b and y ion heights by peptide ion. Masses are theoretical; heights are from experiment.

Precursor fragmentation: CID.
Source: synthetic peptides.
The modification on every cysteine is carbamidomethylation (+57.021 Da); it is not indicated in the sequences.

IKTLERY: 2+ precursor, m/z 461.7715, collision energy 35
182.081 : 8 "y1"
242.186 : 23 "b2"
338.182 : 3 "y2"
343.234 : 4 "b3"
371.235 : 30 "b6 2+"
405.229 : 19 "y6 2+"
456.318 : 1 "b4"
467.225 : 2 "y3"
580.309 : 13 "y4"
585.361 : 1 "b5"
681.357 : 100 "y5"
741.462 : 5 "b6"
809.452 : 1 "y6"

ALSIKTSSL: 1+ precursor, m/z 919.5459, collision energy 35
272.160 : 5 "b3"
385.245 : 17 "b4"
407.214 : 3 "y4"
513.340 : 26 "b5"
535.309 : 64 "y5"
614.387 : 95 "b6"
648.393 : 36 "y6"
701.419 : 79 "b7"
735.425 : 41 "y7"
788.451 : 100 "b8"
848.509 : 3 "y8"

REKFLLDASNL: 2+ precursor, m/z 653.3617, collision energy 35
246.145 : 12 "y2"
286.151 : 8 "b2"
333.177 : 8 "y3"
394.245 : 5 "b6 2+"
404.214 : 12 "y4"
414.246 : 14 "b3"
451.758 : 31 "b7 2+"
487.277 : 25 "b8 2+"
519.241 : 12 "y5"
530.793 : 29 "b9 2+"
561.314 : 22 "b4"
587.814 : 63 "b10 2+"
632.325 : 17 "y6"
674.398 : 37 "b5"
745.409 : 8 "y7"
787.482 : 92 "b6"
892.477 : 7 "y8"
902.509 : 100 "b7"
973.547 : 37 "b8"
1020.572 : 5 "y9"
1060.579 : 27 "b9"
1174.621 : 3 "b10"

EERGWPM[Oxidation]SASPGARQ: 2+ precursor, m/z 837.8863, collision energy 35
415.194 : 7 "b3"
472.215 : 3 "b4"
528.289 : 13 "y5"
615.321 : 7 "y6"
630.793 : 11 "y12 2+"
658.294 : 11 "b5"
686.358 : 5 "y7"
708.844 : 29 "y13 2+"
755.347 : 7 "b6"
764.852 : 33 "b14 2+"
773.390 : 100 "y8"
902.383 : 1 "b7"
1017.478 : 14 "y10"
1060.452 : 4 "b9"
1147.484 : 9 "b10"
1203.557 : 3 "y11"
1260.579 : 7 "y12"

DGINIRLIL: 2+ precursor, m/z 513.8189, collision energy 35
245.186 : 4 "y2"
257.689 : 4 "y4 2+"
286.140 : 8 "b3"
358.270 : 2 "y3"
371.253 : 2 "y6 2+"
391.730 : 16 "b7 2+"
400.183 : 8 "b4"
427.795 : 6 "y7 2+"
448.272 : 100 "b8 2+"
456.305 : 5 "y8 2+"
627.455 : 6 "y5"
669.368 : 8 "b6"
741.498 : 32 "y6"
782.452 : 28 "b7"
895.536 : 33 "b8"

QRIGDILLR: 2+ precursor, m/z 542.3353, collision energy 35
175.119 : 11 "y1"
285.167 : 4 "b2"
288.203 : 3 "y2"
342.195 : 2 "b6 2+"
398.251 : 2 "b3"
400.255 : 2 "y7 2+"
401.287 : 7 "y3"
455.272 : 3 "b4"
478.306 : 5 "y8 2+"
514.371 : 100 "y4"
570.299 : 64 "b5"
629.398 : 8 "y5"
683.383 : 6 "b6"
686.420 : 12 "y6"
796.468 : 16 "b7"
799.504 : 18 "y7"
909.552 : 12 "b8"